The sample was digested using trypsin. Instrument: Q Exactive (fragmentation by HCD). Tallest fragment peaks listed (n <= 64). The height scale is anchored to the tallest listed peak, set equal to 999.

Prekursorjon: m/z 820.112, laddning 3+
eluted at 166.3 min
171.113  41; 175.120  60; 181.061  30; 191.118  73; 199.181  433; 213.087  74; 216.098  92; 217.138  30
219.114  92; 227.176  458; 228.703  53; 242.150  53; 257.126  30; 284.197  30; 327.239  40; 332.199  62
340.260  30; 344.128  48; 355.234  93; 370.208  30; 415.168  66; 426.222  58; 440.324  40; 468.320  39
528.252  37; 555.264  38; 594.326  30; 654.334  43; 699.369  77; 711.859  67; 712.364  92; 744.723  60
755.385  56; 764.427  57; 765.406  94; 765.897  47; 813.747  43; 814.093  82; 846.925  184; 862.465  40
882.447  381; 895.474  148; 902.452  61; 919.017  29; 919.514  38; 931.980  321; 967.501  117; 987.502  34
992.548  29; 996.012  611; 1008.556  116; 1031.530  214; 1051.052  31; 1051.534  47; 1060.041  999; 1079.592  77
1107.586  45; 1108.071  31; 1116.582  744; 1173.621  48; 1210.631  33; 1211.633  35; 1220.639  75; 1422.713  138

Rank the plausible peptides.
LLLGAGAVAYGVRESVFTVEGGHR, very strong

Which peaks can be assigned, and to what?
* 171.113 = int(LG)
* 175.120 = y1
* 199.181 = a2
* 227.176 = b2
* 242.150 = int(LGA)
* 257.126 = int(GAGA)
* 284.197 = int(LLG)
* 340.260 = b3
* 355.234 = int(LLGA)
* 426.222 = y4
* 440.324 = a5
* 468.320 = b5
* 555.264 = y5
* 654.334 = y6
* 744.723 = y22^3
* 755.385 = y7
* 846.925 = y15^2
* 882.447 = y16^2
* 902.452 = y8
* 931.980 = y17^2
* 967.501 = y18^2
* 987.502 = y19-17^2
* 996.012 = y19^2
* 1008.556 = b20-17^2
* 1031.530 = y20^2
* 1051.534 = y21-17^2
* 1060.041 = y21^2
* 1107.586 = y22-18^2
* 1108.071 = y22-17^2
* 1116.582 = y22^2